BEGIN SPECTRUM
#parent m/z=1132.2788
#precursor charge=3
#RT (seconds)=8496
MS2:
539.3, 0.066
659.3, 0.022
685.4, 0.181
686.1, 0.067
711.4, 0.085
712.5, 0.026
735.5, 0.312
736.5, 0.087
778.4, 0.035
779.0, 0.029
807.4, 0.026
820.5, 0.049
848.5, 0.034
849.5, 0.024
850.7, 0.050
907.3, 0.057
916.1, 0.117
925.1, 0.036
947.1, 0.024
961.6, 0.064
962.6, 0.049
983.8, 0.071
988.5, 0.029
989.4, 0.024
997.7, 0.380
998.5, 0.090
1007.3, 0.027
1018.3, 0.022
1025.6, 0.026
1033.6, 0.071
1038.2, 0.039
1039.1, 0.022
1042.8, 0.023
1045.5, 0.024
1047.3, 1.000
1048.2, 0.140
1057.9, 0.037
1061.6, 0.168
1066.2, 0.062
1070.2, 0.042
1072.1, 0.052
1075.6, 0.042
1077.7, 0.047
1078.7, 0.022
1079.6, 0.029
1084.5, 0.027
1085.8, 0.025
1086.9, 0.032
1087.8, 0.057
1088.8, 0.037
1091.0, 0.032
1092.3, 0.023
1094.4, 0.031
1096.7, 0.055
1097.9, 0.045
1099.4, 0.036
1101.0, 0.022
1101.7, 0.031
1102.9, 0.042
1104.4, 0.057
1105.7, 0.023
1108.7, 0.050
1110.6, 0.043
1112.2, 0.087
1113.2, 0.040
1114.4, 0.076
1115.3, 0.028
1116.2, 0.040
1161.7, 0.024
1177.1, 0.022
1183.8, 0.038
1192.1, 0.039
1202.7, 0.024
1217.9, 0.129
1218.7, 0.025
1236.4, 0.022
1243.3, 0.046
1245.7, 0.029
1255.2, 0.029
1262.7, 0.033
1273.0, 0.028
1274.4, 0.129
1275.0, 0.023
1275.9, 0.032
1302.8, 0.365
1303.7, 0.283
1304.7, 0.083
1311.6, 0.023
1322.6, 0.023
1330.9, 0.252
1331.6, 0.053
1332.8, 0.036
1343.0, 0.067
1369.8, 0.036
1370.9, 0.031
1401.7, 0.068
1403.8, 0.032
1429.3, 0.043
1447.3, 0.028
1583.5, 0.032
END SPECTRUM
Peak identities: 735.5 = y4; 961.6 = y6 +LL; 1302.8 = y9 +PED; 1401.7 = y10 +V; 711.4 = b5; 1369.8 = b8 +K[TMT6plex]WD; 685.4 = b8 2+; 916.1 = b13 2+; 997.7 = b14 2+ +Y; 1047.3 = b15 2+ +V; 1217.9 = b18 2+ +PED; 1274.4 = b19 2+ +L; 1330.9 = b20 2+ +L; 712.5 = b5 isotope; 736.5 = y4 isotope; 962.6 = y6 isotope; 1303.7 = y9 isotope; 1370.9 = b8 isotope
Peptide: [TMT6plex]-PVLGDK[TMT6plex]WDGEGSMYVPEDLLPVYK[TMT6plex]
Assignment confidence: confident
PTMs: a TMT 6/10/11-plex tag on the N-terminus, a TMT 6/10/11-plex tag on K6 and a TMT 6/10/11-plex tag on K24; Chemical formula: C149[13C]12H247N30[15N]3O44S; Theoretical neutral mass: 3393.8139 Da; Precursor mass error: +0.2 ppm; Matched intensity: 51%; Bonds covered: 8 of 23; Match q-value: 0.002; Protein match: Pyridoxal kinase (PDXK, O00764); Position in protein: 114-137; Protein's organism: Homo sapiens; Neutral mass: 3393.815 Da; Cleavage: one end was not made by the enzyme; Order not fixed by the main ion series: P1-D5, K6-D8, G9-M13, P16-D18, P21-K24

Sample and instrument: The analysed material came from Homo sapiens. Experimental condition: fraction: 17. Digest: trypsin. Peptides were fragmented with CID and the spectra were recorded on Orbitrap Fusion Lumos. MS2 resolution: low (0.5 m/z tolerance).